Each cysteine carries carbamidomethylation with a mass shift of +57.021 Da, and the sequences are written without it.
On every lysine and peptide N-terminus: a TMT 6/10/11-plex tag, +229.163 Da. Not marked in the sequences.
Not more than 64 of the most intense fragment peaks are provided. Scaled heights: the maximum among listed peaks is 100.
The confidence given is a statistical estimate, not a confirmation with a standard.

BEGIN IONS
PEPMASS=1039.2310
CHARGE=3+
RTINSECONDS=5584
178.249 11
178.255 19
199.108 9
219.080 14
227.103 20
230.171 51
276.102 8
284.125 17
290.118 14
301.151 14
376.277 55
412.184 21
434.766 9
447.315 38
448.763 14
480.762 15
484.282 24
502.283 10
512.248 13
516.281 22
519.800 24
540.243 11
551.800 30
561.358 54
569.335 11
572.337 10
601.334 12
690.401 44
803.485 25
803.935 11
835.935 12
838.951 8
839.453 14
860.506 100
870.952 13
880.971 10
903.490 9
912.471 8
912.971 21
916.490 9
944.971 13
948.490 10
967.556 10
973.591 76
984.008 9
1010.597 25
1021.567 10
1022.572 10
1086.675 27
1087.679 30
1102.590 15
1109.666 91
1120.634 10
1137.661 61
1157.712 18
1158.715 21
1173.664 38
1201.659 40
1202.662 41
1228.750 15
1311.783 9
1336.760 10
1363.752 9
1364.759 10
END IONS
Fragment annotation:
376.277 → y1
447.315 → y2
561.358 → y3
690.401 → y4
803.485 → y5
860.506 → y6
973.591 → y7
1086.675 → y8
1157.712 → y9
1228.750 → y10
572.337 → b3
480.762 → b6^2
516.281 → b7^2
1102.590 → b8
551.800 → b8^2
1201.659 → b9
601.334 → b9^2
870.952 → b15^2
1311.783 → y11-64
967.556 → b7-64
1137.661 → b9-64
1363.752 → b11-64
1173.664 → a9
199.108 → internal-PE-28
219.080 → internal-AM[Oxidation]
227.103 → internal-PE
276.102 → internal-M[Oxidation]Q
284.125 → internal-PEG
290.118 → internal-AM[Oxidation]A
412.184 → internal-PEGQ
540.243 → internal-PEGQGA
230.171 → tag ion
1087.679 → y8+i
1158.715 → y9+i
1202.662 → b9+i
1364.759 → b11-64+i
Assignment: RGELM[Oxidation]QAAVPEGQGAM[Oxidation]AAILGLENAK
Confidence: 99%
Competing matches: none close
Calculated monoisotopic mass: 3114.6571 Da | Backbone bonds with an ion: 16 of 25 | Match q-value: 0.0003 | Protein match: Malonyl CoA-acyl carrier protein transacylase (Dhaf_3818, B8FRS4) | Organism: Desulfitobacterium hafniense | Precursor neutral mass: 3114.671 Da | Order not shown by the fragments: R1-E3, L4-Q6, P10-A15

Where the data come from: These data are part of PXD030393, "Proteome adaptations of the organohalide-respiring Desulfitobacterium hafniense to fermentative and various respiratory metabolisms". Organism of origin: Desulfitobacterium hafniense DCB-2. Experimental condition: strain: DCB-2; material: cells; extract: OFF-Gel peptide fraction; fraction: 03. Protease used: trypsin. Peptides were fragmented with HCD and the spectra were recorded on Orbitrap Fusion Lumos.